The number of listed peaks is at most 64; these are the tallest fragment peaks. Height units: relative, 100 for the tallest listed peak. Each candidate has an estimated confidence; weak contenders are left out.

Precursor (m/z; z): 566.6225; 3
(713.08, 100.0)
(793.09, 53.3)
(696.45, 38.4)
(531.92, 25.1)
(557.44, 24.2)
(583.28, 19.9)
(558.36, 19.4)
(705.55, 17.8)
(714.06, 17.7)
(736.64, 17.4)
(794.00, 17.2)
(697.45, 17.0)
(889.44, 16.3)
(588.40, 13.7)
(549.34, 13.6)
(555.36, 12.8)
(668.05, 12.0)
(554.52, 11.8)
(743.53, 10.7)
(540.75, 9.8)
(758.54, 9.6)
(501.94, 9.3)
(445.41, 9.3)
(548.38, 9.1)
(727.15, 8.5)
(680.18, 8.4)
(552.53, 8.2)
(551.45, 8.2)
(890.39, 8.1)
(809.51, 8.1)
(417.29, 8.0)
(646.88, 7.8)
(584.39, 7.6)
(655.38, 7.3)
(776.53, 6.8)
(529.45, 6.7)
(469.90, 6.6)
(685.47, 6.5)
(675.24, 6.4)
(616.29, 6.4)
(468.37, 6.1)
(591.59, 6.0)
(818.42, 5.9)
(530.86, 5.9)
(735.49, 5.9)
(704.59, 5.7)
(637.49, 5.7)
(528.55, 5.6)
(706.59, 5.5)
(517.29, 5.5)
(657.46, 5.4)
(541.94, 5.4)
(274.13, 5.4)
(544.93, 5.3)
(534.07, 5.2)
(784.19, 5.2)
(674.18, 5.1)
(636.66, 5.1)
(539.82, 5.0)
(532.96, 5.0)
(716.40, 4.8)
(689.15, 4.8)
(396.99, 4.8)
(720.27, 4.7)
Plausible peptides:
1. IC[+57.0215]DQVSDAILDAHLK - confident
Monoisotopic mass: 1696.8454 Da
Precursor mass error: +0.1 ppm
Intensity explained: 46%
Neutral mass: 1696.846 Da
Peak labels:
(713.08, 100.0) <y13(2+)>
(793.09, 53.3) <y14(2+)>
(696.45, 38.4) <y6>
(531.92, 25.1) <?>
(557.44, 24.2) <?>
(583.28, 19.9) <y5>
(558.36, 19.4) <?>
(705.55, 17.8) <?>
(714.06, 17.7) <?>
(736.64, 17.4) <?>
(794.00, 17.2) <?>
(697.45, 17.0) <y6 13C>
(889.44, 16.3) <b8>
(588.40, 13.7) <?>
(549.34, 13.6) <b10-H2O(2+)>
(555.36, 12.8) <?>
(668.05, 12.0) <?>
(554.52, 11.8) <?>
(743.53, 10.7) <?>
(540.75, 9.8) <?>
(758.54, 9.6) <?>
(501.94, 9.3) <b9(2+)>
(445.41, 9.3) <b8(2+)>
(548.38, 9.1) <?>
(727.15, 8.5) <?>
(680.18, 8.4) <?>
(552.53, 8.2) <?>
(551.45, 8.2) <?>
(890.39, 8.1) <b8 13C>
(809.51, 8.1) <y7>
(417.29, 8.0) <?>
(646.88, 7.8) <?>
(584.39, 7.6) <y5 13C>
(655.38, 7.3) <y12(2+)>
(776.53, 6.8) <b14(2+)>
(529.45, 6.7) <?>
(469.90, 6.6) <?>
(685.47, 6.5) <?>
(675.24, 6.4) <?>
(616.29, 6.4) <b5>
(468.37, 6.1) <y4>
(591.59, 6.0) <y11(2+)>
(818.42, 5.9) <b7>
(530.86, 5.9) <?>
(735.49, 5.9) <?>
(704.59, 5.7) <?>
(637.49, 5.7) <?>
(528.55, 5.6) <?>
(706.59, 5.5) <?>
(517.29, 5.5) <b4>
(657.46, 5.4) <?>
(541.94, 5.4) <?>
(274.13, 5.4) <b2>
(544.93, 5.3) <?>
(534.07, 5.2) <?>
(784.19, 5.2) <?>
(674.18, 5.1) <?>
(636.66, 5.1) <?>
(539.82, 5.0) <?>
(532.96, 5.0) <?>
(716.40, 4.8) <?>
(689.15, 4.8) <?>
(396.99, 4.8) <?>
(720.27, 4.7) <?>

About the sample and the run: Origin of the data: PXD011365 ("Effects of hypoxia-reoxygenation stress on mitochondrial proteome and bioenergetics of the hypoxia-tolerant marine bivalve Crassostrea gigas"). Sample organism: Magallana gigas. Sample conditions: material: gill mitochondria; extract: phosphoprotein-enriched mitochondrial proteins. The digesting enzyme was trypsin. The fragment scans are low resolution (about ±0.5 m/z).